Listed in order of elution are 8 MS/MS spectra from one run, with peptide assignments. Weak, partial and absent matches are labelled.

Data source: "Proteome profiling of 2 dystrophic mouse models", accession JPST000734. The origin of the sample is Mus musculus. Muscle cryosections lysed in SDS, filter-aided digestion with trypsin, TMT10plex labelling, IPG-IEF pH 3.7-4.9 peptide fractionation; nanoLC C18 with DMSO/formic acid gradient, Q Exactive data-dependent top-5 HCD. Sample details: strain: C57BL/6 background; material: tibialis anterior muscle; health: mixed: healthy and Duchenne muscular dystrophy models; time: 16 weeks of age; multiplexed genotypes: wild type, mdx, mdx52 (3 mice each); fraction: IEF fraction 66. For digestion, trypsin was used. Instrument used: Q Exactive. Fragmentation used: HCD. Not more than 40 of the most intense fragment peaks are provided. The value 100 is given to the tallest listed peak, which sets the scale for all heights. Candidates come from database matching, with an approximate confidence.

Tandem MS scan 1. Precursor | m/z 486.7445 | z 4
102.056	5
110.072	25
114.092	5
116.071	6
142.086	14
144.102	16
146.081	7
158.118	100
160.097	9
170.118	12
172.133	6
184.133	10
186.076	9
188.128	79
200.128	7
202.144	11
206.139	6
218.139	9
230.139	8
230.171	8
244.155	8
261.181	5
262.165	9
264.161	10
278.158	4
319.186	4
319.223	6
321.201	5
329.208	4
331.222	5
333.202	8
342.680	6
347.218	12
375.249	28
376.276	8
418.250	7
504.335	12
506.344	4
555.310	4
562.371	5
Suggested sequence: [TMT6plex]-TSHEEM[Oxidation]DDLHQK[TMT6plex] - confident
Theoretical neutral mass: 1942.9460 Da | Precursor mass error: +1.5 ppm | Share of listed intensity explained: 18% | Cleavages seen: 6 of 11 | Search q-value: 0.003
Explained peaks: 376.276 is y1+ | 504.335 is y2+ | 321.201 is y3++ | 418.250 is b2+ | 555.310 is b3+ | 278.158 is b3++ | 342.680 is b4++ | 244.155 is y2-NH3++ | 102.056 is Imm-E | 110.072 is Imm-H | 230.171 is tag ion

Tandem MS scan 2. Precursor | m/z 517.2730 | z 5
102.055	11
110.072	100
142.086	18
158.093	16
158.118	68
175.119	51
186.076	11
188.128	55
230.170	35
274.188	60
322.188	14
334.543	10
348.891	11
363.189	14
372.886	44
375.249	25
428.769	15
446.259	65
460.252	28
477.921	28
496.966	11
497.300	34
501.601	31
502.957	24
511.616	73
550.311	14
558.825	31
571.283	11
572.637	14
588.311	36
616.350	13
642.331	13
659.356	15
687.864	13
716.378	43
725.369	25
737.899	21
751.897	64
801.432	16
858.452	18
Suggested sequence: [TMT6plex]-K[TMT6plex]REEDEEGAVNAAHQGEVR - confident
Theoretical neutral mass: 2581.3250 Da | Precursor mass error: +1.4 ppm | Share of listed intensity explained: 60% | Cleavages seen: 12 of 18 | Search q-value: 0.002
Explained peaks: 175.119 is y1+ | 274.188 is y2+ | 460.252 is y4+ | 588.311 is y5+ | 725.369 is y6+ | 363.189 is y6++ | 334.543 is b4+++ | 558.825 is b5++ | 372.886 is b5+++ | 687.864 is b7++ | 716.378 is b8++ | 477.921 is b8+++ | 751.897 is b9++ | 501.601 is b9+++ | 801.432 is b10++ | 858.452 is b11++ | 572.637 is b11+++ | 158.093 is y1-NH3+ | 571.283 is y5-NH3+ | 550.311 is b5-NH3++ | 102.055 is Imm-E | 110.072 is Imm-H | 230.170 is tag ion

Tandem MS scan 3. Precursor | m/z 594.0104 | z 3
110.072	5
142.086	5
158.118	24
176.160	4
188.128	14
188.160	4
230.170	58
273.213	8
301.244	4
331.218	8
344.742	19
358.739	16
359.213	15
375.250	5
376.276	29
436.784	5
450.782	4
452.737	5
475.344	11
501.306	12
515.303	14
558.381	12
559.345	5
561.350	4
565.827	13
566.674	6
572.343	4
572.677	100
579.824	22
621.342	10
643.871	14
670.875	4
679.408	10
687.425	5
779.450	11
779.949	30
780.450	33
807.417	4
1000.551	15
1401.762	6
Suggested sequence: [TMT6plex]-EK[TMT6plex]PSEEM[Oxidation]VK[TMT6plex] - confident
Theoretical neutral mass: 1779.0057 Da | Precursor mass error: +2.1 ppm | Share of listed intensity explained: 53% | Cleavages seen: 7 of 8 | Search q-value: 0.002
Explained peaks: 376.276 is y1+ | 475.344 is y2+ | 359.213 is b1+ | 358.739 is b2++ | 450.782 is b4++ | 515.303 is b5++ | 579.824 is b6++ | 558.381 is y3-CH4SO+ | 687.425 is y4-CH4SO+ | 1000.551 is y7-CH4SO+ | 331.218 is a1+ | 572.677 is prec-CH4SO+++ | 230.170 is tag ion

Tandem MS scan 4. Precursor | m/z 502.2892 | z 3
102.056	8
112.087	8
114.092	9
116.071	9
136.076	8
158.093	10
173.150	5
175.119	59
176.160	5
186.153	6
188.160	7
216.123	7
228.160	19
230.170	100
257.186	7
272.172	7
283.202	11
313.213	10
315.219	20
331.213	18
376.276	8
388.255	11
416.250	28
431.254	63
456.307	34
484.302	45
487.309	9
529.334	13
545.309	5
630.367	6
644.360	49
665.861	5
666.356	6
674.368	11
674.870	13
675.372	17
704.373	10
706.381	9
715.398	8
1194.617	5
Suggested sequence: [TMT6plex]-WIDAEK[TMT6plex]ER - confident
Theoretical neutral mass: 1503.8451 Da | Precursor mass error: +0.4 ppm | Share of listed intensity explained: 55% | Cleavages seen: 6 of 7 | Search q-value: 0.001
Explained peaks: 175.119 is y1+ | 331.213 is y3++ | 431.254 is y5++ | 545.309 is y7++ | 416.250 is b1+ | 529.334 is b2+ | 644.360 is b3+ | 715.398 is b4+ | 158.093 is y1-NH3+ | 388.255 is a1+ | 102.056 is Imm-E | 112.087 is Imm-R-NH3 | 230.170 is tag ion

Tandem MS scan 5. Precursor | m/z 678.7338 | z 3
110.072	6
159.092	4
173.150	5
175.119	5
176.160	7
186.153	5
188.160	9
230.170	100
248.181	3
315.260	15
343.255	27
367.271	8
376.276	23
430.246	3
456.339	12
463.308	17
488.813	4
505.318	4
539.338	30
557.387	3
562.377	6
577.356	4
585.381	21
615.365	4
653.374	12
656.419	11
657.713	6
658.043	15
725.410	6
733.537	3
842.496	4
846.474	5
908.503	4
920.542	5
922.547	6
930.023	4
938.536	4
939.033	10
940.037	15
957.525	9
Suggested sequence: [TMT6plex]-ILEAWDTNEK[TMT6plex]K[TMT6plex] - confident
Theoretical neutral mass: 2033.1766 Da | Precursor mass error: +1.5 ppm | Share of listed intensity explained: 64% | Cleavages seen: 9 of 10 | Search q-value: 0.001
Explained peaks: 376.276 is y1+ | 733.537 is y2+ | 367.271 is y2++ | 488.813 is y4++ | 539.338 is y5++ | 725.410 is y8++ | 846.474 is y10++ | 343.255 is b1+ | 456.339 is b2+ | 585.381 is b3+ | 656.419 is b4+ | 842.496 is b5+ | 957.525 is b6+ | 315.260 is a1+ | 557.387 is a3+ | 159.092 is Imm-W | 230.170 is tag ion

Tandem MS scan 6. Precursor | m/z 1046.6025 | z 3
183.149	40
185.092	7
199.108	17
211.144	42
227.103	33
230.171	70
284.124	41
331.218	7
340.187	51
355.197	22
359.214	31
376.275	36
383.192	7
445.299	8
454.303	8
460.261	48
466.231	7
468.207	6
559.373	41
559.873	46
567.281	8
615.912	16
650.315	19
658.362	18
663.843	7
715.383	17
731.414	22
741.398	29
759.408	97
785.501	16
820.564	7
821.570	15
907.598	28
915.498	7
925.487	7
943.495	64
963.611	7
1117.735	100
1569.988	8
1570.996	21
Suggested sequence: [TMT6plex]-ETPTTPSPEGVTAAPLEIPISSK[TMT6plex]K[TMT6plex] - probable
Theoretical neutral mass: 3136.7840 Da | Precursor mass error: +0.5 ppm | Share of listed intensity explained: 89% | Cleavages seen: 11 of 23 | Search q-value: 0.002
Explained peaks: 376.275 is y1+ | 820.564 is y3+ | 907.598 is y4+ | 454.303 is y4++ | 1117.735 is y6+ | 559.373 is y6++ | 615.912 is y7++ | 1569.988 is y10+ | 785.501 is y10++ | 359.214 is b1+ | 460.261 is b2+ | 658.362 is b4+ | 759.408 is b5+ | 943.495 is b7+ | 445.299 is y4-H2O++ | 741.398 is b5-H2O+ | 925.487 is b7-H2O+ | 331.218 is a1+ | 731.414 is a5+ | 915.498 is a7+ | 183.149 is internal PL-CO | 185.092 is internal PS | 199.108 is internal TP | 211.144 is internal PL | 227.103 is internal PE | 284.124 is internal PEG | 340.187 is internal PLE | 383.192 is internal TPSP | 468.207 is internal PSPEG | 567.281 is internal PSPEGV | 230.171 is tag ion | 559.873 is y6++ M+1

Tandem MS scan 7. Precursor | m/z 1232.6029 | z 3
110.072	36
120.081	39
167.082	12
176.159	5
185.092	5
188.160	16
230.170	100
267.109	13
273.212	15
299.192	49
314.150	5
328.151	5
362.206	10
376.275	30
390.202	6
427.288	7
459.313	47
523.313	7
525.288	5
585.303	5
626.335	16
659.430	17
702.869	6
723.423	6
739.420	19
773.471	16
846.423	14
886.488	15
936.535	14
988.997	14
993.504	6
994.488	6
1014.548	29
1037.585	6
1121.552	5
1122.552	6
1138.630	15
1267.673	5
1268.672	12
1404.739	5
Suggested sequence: unassigned

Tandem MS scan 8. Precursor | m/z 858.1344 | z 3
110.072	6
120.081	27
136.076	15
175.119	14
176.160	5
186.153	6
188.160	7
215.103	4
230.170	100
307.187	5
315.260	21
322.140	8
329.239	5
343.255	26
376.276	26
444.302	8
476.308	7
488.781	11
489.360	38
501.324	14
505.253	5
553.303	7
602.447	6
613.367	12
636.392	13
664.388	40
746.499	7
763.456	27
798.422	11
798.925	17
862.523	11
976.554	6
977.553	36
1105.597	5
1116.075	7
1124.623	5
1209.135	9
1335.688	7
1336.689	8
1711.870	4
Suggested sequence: unassigned